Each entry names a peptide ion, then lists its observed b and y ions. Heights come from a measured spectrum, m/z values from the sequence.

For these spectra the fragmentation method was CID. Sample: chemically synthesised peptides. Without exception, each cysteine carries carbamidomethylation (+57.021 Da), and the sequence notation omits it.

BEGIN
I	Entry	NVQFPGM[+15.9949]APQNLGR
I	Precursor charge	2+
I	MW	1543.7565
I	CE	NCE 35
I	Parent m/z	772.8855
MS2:
- 232.1404,3 y2
- 342.1772,18 b3
- 345.2245,2 y3
- 378.2116,1 y7++
- 451.7293,1 y8++
- 459.2674,2 y4
- 480.2400,1 y9++
- 489.2456,30 b4
- 528.7664,14 y10++
- 586.2984,1 b5
- 587.3260,1 y5
- 602.3006,12 y11++
- 643.3198,1 b6
- 666.3299,20 y12++
- 684.3787,21 y6
- 715.8641,4 y13++
- 755.4158,15 y7
- 790.3552,3 b7
- 861.3923,11 b8
- 902.4512,2 y8
- 958.4451,1 b9
- 959.4727,4 y9
- 1056.5255,100 y10
- 1086.5037,2 b10
- 1200.5466,2 b11
- 1203.5939,24 y11
- 1313.6307,7 b12
- 1331.6525,3 y12
- 1370.6521,1 b13
END

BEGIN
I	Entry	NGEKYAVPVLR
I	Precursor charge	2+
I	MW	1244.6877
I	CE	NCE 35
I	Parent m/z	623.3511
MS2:
- 172.0717,1 b2
- 175.1190,1 y1
- 288.2030,2 y2
- 292.2000,1 y5++
- 301.1143,20 b3
- 332.1585,1 b6++
- 387.2714,2 y3
- 409.2502,1 y7++
- 429.2092,8 b4
- 430.2191,4 b8++
- 473.2976,26 y8++
- 479.7533,2 b9++
- 484.3242,55 y4
- 536.2953,2 b10++
- 537.8190,6 y9++
- 566.3297,14 y10++
- 583.3926,32 y5
- 592.2725,30 b5
- 654.4297,69 y6
- 663.3097,8 b6
- 762.3781,19 b7
- 817.4930,100 y7
- 859.4308,1 b8
- 945.5880,22 y8
- 958.4993,2 b9
- 1071.5834,5 b10
- 1074.6306,1 y9
- 1131.6521,1 y10
END

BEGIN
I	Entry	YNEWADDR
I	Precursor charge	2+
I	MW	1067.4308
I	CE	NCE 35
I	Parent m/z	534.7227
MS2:
- 175.1190,4 y1
- 238.6086,1 y4++
- 278.1135,54 b2
- 290.1459,28 y2
- 331.6483,1 y5++
- 396.1696,3 y6++
- 405.1729,32 y3
- 407.1561,42 b3
- 453.1910,4 y7++
- 476.2100,90 y4
- 593.2354,20 b4
- 662.2892,86 y5
- 664.2725,12 b5
- 779.2995,15 b6
- 791.3318,100 y6
- 894.3264,4 b7
- 905.3748,9 y7
END

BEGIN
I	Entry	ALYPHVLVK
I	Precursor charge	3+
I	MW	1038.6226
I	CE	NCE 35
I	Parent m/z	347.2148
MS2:
- 147.1128,1 y1
- 185.1284,10 b2
- 229.6705,1 y4++
- 246.1812,1 y2
- 291.6554,1 b5++
- 298.2000,10 y5++
- 341.1896,1 b6++
- 359.2653,1 y3
- 428.2580,100 y7++
- 445.2445,1 b4
- 447.2658,1 b8++
- 458.3337,2 y4
- 484.8000,8 y8++
- 582.3035,1 b5
- 595.3926,1 y5
- 681.3719,1 b6
- 692.4454,1 y6
- 794.4559,1 b7
END

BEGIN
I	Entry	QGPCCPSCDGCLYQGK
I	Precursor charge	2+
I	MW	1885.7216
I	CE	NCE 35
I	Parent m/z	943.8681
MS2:
- 283.1401,2 b3
- 332.1928,7 y3
- 443.1707,13 b4
- 470.7133,1 y8++
- 495.2562,30 y4
- 594.2446,1 y10++
- 603.2014,3 b5
- 608.3402,8 y5
- 642.7710,2 y11++
- 700.2542,1 b6
- 722.7863,21 y12++
- 768.3709,6 y6
- 787.2862,2 b7
- 802.8016,1 y13++
- 825.3923,33 y7
- 851.3281,74 y14++
- 879.8387,12 y15++
- 1062.3438,9 b9
- 1100.4500,12 y9
- 1119.3652,1 b10
- 1187.4819,7 y10
- 1279.3959,2 b11
- 1284.5348,100 y11
- 1392.4800,4 b12
- 1444.5654,12 y12
- 1555.5432,3 b13
- 1604.5961,1 y13
- 1683.6018,2 b14
- 1740.6233,1 b15
- 1758.6703,1 y15
END

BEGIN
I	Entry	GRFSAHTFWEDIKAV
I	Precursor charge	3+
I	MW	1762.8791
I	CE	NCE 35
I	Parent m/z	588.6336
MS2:
- 181.1028,1 b3++
- 189.1234,7 y2
- 214.1299,1 b2
- 224.6188,1 b4++
- 260.1373,1 b5++
- 273.1683,1 y5++
- 317.2183,7 y3
- 328.6668,17 b6++
- 337.6896,1 y6++
- 361.1983,3 b3
- 379.1906,29 b7++
- 430.3024,52 y4
- 430.7292,52 y7++
- 448.2303,2 b4
- 452.7249,21 b8++
- 504.2635,2 y8++
- 519.2674,8 b5
- 545.3293,23 y5
- 545.7645,23 b9++
- 554.7873,3 y9++
- 610.2858,23 b10++
- 623.3168,2 y10++
- 656.3263,19 b6
- 658.8353,50 y11++
- 667.7993,100 b11++
- 674.3719,14 y6
- 702.3513,3 y12++
- 724.3413,98 b12++
- 757.3740,6 b7
- 775.8856,7 y13++
- 788.3888,56 b13++
- 823.9073,16 b14++
- 860.4512,30 y7
- 904.4424,8 b8
- 1007.5197,10 y8
- 1090.5217,1 b9
- 1108.5674,5 y9
- 1219.5643,1 b10
- 1245.6262,1 y10
- 1316.6633,1 y11
- 1334.5913,1 b11
- 1447.6753,1 b12
END

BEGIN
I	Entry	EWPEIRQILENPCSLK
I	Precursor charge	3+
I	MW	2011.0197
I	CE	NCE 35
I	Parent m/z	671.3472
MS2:
- 254.1334,1 y4++
- 260.1969,2 y2
- 302.6598,1 y5++
- 316.1292,5 b2
- 347.2289,8 y3
- 406.2085,2 b6++
- 413.1819,3 b3
- 424.2025,3 y7++
- 470.2378,2 b7++
- 480.7446,3 y8++
- 507.2596,4 y4
- 526.7798,4 b8++
- 537.2866,4 y9++
- 542.2245,4 b4
- 583.3218,4 b9++
- 601.3159,100 y10++
- 604.3123,15 y5
- 647.8431,8 b10++
- 655.3086,9 b5
- 679.3665,10 y11++
- 718.3552,11 y6
- 735.9085,5 y12++
- 753.3910,2 b12++
- 800.4298,6 y13++
- 811.4097,1 b6
- 833.4063,8 b13++
- 847.3978,15 y7
- 848.9562,68 y14++
- 876.9223,3 b14++
- 933.4644,5 b15++
- 939.4683,1 b7
- 941.9958,1 y15++
- 960.4819,15 y8
- 1073.5659,1 y9
- 1165.6365,1 b9
- 1201.6245,1 y10
- 1294.6790,1 b10
- 1665.8053,1 b13
END

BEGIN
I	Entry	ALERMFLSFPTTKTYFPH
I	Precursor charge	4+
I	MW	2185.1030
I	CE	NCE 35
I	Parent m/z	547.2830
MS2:
- 156.0768,1 y1
- 185.1284,4 b2
- 253.1295,4 y2
- 264.8062,1 y6+++
- 282.1343,1 y4++
- 301.1600,1 b5++
- 314.1711,1 b3
- 332.1713,1 y8+++
- 332.6581,1 y5++
- 364.5222,22 y9+++
- 374.6942,10 b6++
- 396.7056,1 y6++
- 400.1979,3 y3
- 413.5450,8 y10+++
- 431.2362,24 b7++
- 442.5557,7 y11+++
- 447.2294,3 y7++
- 470.2722,3 b4
- 474.7522,10 b8++
- 480.2504,13 y12+++
- 497.7533,5 y8++
- 508.2744,6 b13+++
- 529.2732,13 y13+++
- 541.9570,1 b14+++
- 563.2612,2 y4
- 596.3114,2 b15+++
- 596.8128,2 b10++
- 601.3126,4 b5
- 619.8138,26 y10++
- 624.9871,8 y15+++
- 645.3342,2 b16+++
- 647.3367,3 b11++
- 663.3299,100 y11++
- 664.3090,28 y5
- 668.0012,92 y16+++
- 677.6851,2 b17+++
- 697.8605,2 b12++
- 719.8719,31 y12++
- 748.3810,15 b6
- 761.9080,1 b13++
- 792.4039,1 y6
- 793.4061,6 y13++
- 812.4318,1 b14++
- 861.4651,5 b7
- 893.4516,2 y7
- 948.4971,4 b8
- 967.4977,1 b16++
- 994.4993,1 y8
- 1001.4982,1 y16++
- 1091.5520,1 y9
- 1095.5656,2 b9
- 1192.6183,1 b10
- 1238.6205,1 y10
END